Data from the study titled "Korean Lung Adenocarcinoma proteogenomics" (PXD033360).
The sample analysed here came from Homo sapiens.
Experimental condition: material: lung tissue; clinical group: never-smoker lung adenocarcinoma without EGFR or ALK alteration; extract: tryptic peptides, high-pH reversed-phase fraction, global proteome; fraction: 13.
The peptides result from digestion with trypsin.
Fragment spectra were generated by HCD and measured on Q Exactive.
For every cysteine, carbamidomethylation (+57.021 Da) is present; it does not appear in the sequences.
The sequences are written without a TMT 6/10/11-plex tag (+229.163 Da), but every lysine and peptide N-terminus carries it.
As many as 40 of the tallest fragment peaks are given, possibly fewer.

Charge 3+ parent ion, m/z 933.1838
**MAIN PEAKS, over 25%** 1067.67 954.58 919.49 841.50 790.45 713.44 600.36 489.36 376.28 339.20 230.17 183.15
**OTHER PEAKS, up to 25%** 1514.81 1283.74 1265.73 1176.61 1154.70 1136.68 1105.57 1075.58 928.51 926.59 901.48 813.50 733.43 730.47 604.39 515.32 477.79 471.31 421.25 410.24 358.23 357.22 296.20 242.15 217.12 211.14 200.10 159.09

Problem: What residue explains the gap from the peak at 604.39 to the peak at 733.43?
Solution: Difference 129.04, in line with glutamate (E) (residue mass 129.04).

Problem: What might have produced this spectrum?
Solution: QLELQILSEPIQAWEGEDIK (0.99)

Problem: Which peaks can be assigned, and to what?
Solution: 159.09 [immonium W], 183.15 [PI-CO internal], 200.10 [QA internal], 211.14 [PI internal], 230.17 [cleaved tag], 242.15 [LQ internal], 339.20 [PIQ internal], 358.23 [b(1)], 376.28 [y(1)], 410.24 [PIQA internal], 471.31 [b(2)], 489.36 [y(2)], 600.36 [b(3)], 604.39 [y(3)], 713.44 [b(4)], 733.43 [y(4)], 790.45 [y(5)], 813.50 [a(5)], 841.50 [b(5)], 901.48 [y(6)-H2O], 919.49 [y(6)], 926.59 [a(6)], 954.58 [b(6)], 1067.67 [b(7)], 1105.57 [y(7)], 1136.68 [b(8)-H2O], 1154.70 [b(8)], 1176.61 [y(8)], 1265.73 [b(9)-H2O], 1283.74 [b(9)], 1514.81 [y(11)]